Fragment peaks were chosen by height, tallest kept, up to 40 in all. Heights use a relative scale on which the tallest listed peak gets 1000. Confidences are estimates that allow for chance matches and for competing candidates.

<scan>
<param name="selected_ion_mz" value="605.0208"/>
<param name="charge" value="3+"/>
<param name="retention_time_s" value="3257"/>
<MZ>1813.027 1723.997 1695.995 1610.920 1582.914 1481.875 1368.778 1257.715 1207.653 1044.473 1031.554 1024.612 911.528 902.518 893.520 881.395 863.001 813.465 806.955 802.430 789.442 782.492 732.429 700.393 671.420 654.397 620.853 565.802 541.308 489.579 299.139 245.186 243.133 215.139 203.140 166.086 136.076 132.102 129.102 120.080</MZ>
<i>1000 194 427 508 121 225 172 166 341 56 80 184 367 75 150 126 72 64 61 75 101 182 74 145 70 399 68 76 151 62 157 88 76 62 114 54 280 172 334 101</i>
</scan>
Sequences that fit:
* VDRAVLKELSEKLELA (99%)
Intensity explained: 52%; Backbone bonds with an ion: 10 of 15; From protein: Optineurin (OPTN, Q96CV9); Position in protein: 418-433; Taxon: Homo sapiens; Observed mass: 1812.041 Da; Order not fixed by the main ion series: V1-V5, S10-E11
Peak assignments: {"1610.920": "b(14)", "1695.995": "y(15)-H2O", "654.397": "b(6)", "911.528": "b(8)", "1481.875": "b(13)", "1723.997": "b(15)", "1024.612": "b(9)", "782.492": "b(7)", "1368.778": "b(12)", "541.308": "b(5)", "893.520": "b(8)-H2O", "1582.914": "a(14)", "203.140": "y(2)", "789.442": "y(7)", "1031.554": "y(9)", "243.133": "int. EL", "902.518": "y(8)", "732.429": "b(13)-H2O^2+", "620.853": "b(11)^2+", "215.139": "int. EL-CO"}

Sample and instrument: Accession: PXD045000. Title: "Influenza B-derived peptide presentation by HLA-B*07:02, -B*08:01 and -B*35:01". Sample: Homo sapiens. Conditions of this sample: strain: C1R.B*07:02; material: B-lymphoblastoid cells; genotype: transfected with HLA-B*07:02; treatment: uninfected; extract: HLA class I peptides immunopurified with W6/32 antibody; fraction: pool 3. No protease digestion was performed before the peptides were measured. Instrument = Q Exactive.